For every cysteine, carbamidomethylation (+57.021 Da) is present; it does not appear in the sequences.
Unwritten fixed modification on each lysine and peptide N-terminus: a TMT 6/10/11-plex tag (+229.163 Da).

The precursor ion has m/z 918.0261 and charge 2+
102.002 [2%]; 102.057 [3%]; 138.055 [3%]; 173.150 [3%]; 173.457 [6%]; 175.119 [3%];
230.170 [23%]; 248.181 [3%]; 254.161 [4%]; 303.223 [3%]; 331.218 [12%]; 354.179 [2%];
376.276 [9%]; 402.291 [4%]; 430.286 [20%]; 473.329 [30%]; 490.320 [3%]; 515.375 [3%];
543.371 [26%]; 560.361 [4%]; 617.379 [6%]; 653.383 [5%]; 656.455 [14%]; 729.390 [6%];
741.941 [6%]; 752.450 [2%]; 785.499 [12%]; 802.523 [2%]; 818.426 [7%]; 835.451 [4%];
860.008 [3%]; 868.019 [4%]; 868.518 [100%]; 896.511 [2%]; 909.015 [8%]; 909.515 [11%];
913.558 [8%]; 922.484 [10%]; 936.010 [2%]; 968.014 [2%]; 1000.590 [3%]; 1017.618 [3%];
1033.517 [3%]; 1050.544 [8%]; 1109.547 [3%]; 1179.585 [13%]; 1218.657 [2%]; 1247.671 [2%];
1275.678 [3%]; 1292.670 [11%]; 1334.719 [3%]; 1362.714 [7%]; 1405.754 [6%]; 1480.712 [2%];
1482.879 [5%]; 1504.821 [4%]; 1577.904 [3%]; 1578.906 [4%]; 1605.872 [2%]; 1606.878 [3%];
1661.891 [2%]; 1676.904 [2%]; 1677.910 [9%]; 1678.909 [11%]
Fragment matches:
473.33	y_2+
543.37	b_3+
230.17	whole tag
430.29	b_2+
656.46	b_4+
1179.59	y_8+
331.22	b_1+
785.50	b_5+
909.52	precursor-NH3++
1292.67	y_9+
922.48	y_6+
376.28	y_1+
909.02	precursor-H2O++
1050.54	y_7+
913.56	b_6+
818.43	y_5-NH3+
1362.71	b_10+
617.38	y_4+
1405.75	y_10+
560.36	y_3+
402.29	a_2+
835.45	y_5+
1504.82	y_11+
1275.68	b_9+
515.38	a_3+
1000.59	b_7+
1334.72	a_10+
303.22	a_1+
1033.52	y_7-NH3+
1218.66	b_8+
Best candidate: TVIIEQSW(+31.99)GSPK [0.90]
Modified residues: dioxidation on W8 | Error: +7.3 ppm | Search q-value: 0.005 | Source protein: 60 kDa heat shock protein, mitochondrial (HSPD1, P10809) | Residues: 61-72 | Precursor neutral mass: 1834.038 Da | Order not shown by the fragments: none

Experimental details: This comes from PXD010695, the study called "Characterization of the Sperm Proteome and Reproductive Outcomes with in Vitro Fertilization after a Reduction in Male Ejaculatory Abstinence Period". The material is from Homo sapiens. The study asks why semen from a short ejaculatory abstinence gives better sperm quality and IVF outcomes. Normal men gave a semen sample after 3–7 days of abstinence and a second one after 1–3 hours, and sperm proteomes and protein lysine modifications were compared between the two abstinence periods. The sample: material: sperm from semen; clinical group: normal. Proteins were cut into peptides with trypsin. Instrument and fragmentation method: Orbitrap Fusion, HCD.